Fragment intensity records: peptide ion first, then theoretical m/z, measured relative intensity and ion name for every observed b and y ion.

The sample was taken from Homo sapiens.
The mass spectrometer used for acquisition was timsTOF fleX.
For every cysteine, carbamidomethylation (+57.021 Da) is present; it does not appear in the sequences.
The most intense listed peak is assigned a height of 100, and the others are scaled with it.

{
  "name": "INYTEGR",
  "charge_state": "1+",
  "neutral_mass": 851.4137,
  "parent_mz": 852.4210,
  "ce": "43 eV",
  "msms": {"232.140": [100, "y2"], "361.183": [33, "y3"], "391.198": [58, "b3"], "462.231": [32, "y4"], "492.245": [39, "b4"], "621.288": [62, "b5"], "625.294": [34, "y5"]}
}

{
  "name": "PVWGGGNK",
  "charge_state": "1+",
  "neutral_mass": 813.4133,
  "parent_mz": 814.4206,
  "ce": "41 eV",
  "msms": {"261.156": [100, "y2"], "432.220": [74, "y5"], "440.229": [65, "b4"], "618.299": [37, "y6"], "668.315": [32, "b7"], "717.368": [20, "y7"]}
}

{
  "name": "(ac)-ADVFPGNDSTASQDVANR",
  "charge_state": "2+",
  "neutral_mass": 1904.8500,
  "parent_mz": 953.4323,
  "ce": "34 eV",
  "msms": {"289.162": [96, "y2"], "328.150": [100, "b3"], "360.199": [19, "y3"], "459.267": [38, "y4"], "475.219": [81, "b4"], "572.271": [65, "b5"], "574.294": [40, "y5"], "702.353": [54, "y6"], "789.385": [51, "y7"], "858.363": [30, "b8"], "860.422": [6, "y8"], "945.395": [43, "b9"], "1048.502": [33, "y10"], "1117.480": [22, "b11"], "1163.529": [42, "y11"], "1204.512": [40, "b12"], "1277.572": [32, "y12"], "1334.593": [35, "y13"], "1431.646": [43, "y14"], "1447.597": [26, "b14"], "1546.666": [27, "b15"]}
}

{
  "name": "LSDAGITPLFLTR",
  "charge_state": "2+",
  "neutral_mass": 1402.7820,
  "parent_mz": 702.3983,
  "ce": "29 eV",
  "msms": {"276.167": [7, "y2"], "316.150": [31, "b3"], "387.187": [16, "b4"], "389.251": [19, "y3"], "444.209": [24, "b5"], "536.319": [7, "y4"], "557.293": [54, "b6"], "649.403": [5, "y5"], "658.341": [24, "b7"], "746.456": [85, "y6"], "755.393": [7, "b8"], "847.504": [100, "y7"], "868.477": [7, "b9"], "960.588": [13, "y8"], "1015.546": [4, "b10"], "1017.609": [14, "y9"], "1088.646": [14, "y10"], "1128.630": [5, "b11"], "1203.673": [7, "y11"], "1229.678": [2, "b12"], "1290.705": [1, "y12"]}
}

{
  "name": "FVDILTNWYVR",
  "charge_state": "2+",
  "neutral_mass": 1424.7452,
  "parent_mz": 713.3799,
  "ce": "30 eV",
  "msms": {"247.144": [33, "b2"], "274.187": [48, "y2"], "362.171": [65, "b3"], "437.251": [34, "y3"], "475.255": [36, "b4"], "588.339": [16, "b5"], "623.330": [64, "y4"], "689.387": [20, "b6"], "737.373": [70, "y5"], "803.430": [27, "b7"], "838.421": [100, "y6"], "951.505": [77, "y7"], "989.509": [32, "b8"], "1064.589": [31, "y8"], "1179.616": [64, "y9"]}
}

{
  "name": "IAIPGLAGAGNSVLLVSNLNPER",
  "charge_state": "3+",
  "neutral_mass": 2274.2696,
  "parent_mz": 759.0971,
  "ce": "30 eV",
  "msms": {"298.213": [41, "b3"], "304.162": [57, "y2"], "401.214": [81, "y3"], "515.257": [96, "y4"], "521.288": [41, "y9^2"], "565.371": [49, "b6"], "577.830": [57, "y10^2"], "628.341": [16, "y5"], "636.408": [44, "b7"], "742.384": [41, "y6"], "756.412": [42, "y14^2"], "764.466": [33, "b9"], "820.442": [62, "y16^2"], "829.416": [54, "y7"], "928.485": [100, "y8"], "935.531": [28, "b11"], "989.539": [61, "y20^2"], "1022.563": [19, "b12"], "1041.569": [21, "y9"], "1121.631": [38, "b13"], "1154.653": [39, "y10"], "1234.715": [23, "b14"], "1340.753": [19, "y12"], "1347.799": [44, "b15"], "1533.900": [41, "b17"]}
}

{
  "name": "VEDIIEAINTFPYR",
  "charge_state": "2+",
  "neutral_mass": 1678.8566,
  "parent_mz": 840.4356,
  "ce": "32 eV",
  "msms": {"344.145": [50, "b3"], "435.235": [48, "y3"], "457.229": [63, "b4"], "570.313": [45, "b5"], "582.303": [50, "y4"], "683.351": [27, "y5"], "699.356": [26, "b6"], "770.393": [13, "b7"], "797.394": [39, "y6"], "883.477": [40, "b8"], "910.478": [23, "y7"], "981.515": [100, "y8"], "997.520": [45, "b9"], "1098.568": [15, "b10"], "1110.558": [21, "y9"], "1245.636": [23, "b11"], "1342.689": [39, "b12"]}
}

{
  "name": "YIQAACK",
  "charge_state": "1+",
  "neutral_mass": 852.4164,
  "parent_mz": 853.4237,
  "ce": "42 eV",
  "msms": {"307.143": [94, "y2"], "378.181": [100, "y3"], "405.213": [33, "b3"], "449.218": [69, "y4"], "476.250": [88, "b4"], "547.287": [66, "b5"], "577.276": [30, "y5"]}
}

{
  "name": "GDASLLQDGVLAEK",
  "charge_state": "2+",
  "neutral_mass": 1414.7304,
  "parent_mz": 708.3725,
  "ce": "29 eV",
  "msms": {"347.193": [45, "y3"], "460.277": [100, "y4"], "616.366": [50, "y6"], "859.452": [41, "y8"], "972.536": [63, "y9"]}
}

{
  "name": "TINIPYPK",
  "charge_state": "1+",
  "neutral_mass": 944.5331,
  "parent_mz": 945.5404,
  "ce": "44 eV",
  "msms": {"244.166": [19, "y2"], "329.182": [39, "b3"], "442.266": [39, "b4"], "504.282": [100, "y4"], "539.319": [33, "b5"], "617.366": [29, "y5"], "702.382": [27, "b6"], "731.409": [48, "y6"]}
}

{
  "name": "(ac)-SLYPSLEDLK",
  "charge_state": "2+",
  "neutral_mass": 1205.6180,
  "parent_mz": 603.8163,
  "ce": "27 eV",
  "msms": {"243.134": [67, "b2"], "406.197": [35, "b3"], "504.266": [19, "y4"], "617.350": [32, "y5"], "704.383": [34, "y6"], "801.435": [100, "y7"], "964.499": [32, "y8"]}
}

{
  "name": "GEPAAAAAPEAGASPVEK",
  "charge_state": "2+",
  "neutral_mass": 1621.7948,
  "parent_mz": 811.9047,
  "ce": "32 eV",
  "msms": {"355.161": [11, "b4"], "375.224": [18, "y3"], "426.198": [27, "b5"], "472.277": [5, "y4"], "497.235": [83, "b6"], "559.309": [27, "y5"], "568.273": [46, "b7"], "630.346": [6, "y6"], "639.310": [100, "b8"], "687.367": [13, "y7"], "736.362": [10, "b9"], "758.404": [19, "y8"], "865.405": [12, "b10"], "887.447": [7, "y9"], "936.442": [11, "b11"], "984.500": [59, "y10"], "1055.537": [31, "y11"], "1064.501": [16, "b13"], "1126.574": [33, "y12"], "1151.533": [11, "b14"], "1197.611": [11, "y13"], "1268.648": [13, "y14"], "1347.654": [7, "b16"]}
}